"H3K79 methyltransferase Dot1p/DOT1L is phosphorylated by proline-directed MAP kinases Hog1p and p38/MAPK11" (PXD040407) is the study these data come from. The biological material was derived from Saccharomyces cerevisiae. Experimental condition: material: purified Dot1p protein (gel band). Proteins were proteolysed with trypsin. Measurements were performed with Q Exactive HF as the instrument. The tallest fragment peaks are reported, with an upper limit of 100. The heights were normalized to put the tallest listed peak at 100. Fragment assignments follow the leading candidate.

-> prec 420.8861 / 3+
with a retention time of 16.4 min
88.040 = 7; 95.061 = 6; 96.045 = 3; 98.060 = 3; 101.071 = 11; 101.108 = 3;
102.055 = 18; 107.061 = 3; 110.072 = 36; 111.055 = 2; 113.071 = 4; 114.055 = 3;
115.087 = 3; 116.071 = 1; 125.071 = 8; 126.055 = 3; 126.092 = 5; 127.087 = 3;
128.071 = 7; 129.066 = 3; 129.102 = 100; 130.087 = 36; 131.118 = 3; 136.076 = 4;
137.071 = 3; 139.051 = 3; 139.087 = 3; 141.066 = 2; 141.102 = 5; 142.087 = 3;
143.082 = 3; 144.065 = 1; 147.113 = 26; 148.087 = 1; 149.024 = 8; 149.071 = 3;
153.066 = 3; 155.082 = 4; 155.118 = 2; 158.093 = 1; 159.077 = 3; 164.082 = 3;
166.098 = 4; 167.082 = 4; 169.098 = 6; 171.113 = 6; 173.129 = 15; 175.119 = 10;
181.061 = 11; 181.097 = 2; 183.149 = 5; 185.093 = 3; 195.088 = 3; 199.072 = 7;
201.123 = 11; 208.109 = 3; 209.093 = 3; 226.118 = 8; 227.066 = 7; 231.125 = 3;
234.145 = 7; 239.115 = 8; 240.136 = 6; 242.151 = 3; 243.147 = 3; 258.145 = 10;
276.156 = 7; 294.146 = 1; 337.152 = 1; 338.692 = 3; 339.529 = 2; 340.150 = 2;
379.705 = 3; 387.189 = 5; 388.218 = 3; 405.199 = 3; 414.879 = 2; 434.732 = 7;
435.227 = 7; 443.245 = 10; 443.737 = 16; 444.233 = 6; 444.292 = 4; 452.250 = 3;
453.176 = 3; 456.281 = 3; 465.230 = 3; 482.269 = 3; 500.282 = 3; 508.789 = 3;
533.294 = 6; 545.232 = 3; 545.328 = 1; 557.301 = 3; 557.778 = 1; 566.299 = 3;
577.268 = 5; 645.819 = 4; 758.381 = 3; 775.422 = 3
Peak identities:
88.040  imm. D
101.071  imm. Q
101.108  imm. K
102.055  a1
129.102  y1-18
130.087  y1-17
147.113  y1
227.066  b2-18
258.145  y2-18
276.156  y2
339.529  y8^3
340.150  b3-18
379.705  y6-17^2
387.189  y3-18
388.218  y6^2
405.199  y3
414.879  p-18^3
443.245  y7-18^2
443.737  y7-17^2
452.250  y7^2
500.282  y8-17^2
508.789  y8^2
533.294  y4
557.301  y9-18^2
557.778  b9^2
566.299  y9^2
775.422  y6
First choice: EDLQNKKEEK, firm
Modified residues: none | Elemental formula: C52H89N15O21 | Theoretical neutral mass: 1259.6357 Da | Mass error: +0.6 ppm | Cleavages seen: 8 of 9 | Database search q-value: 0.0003 | Protein: Serine/threonine-protein kinase HAL5 (HAL5, P38970) | Residues the ladder does not order: N5-K6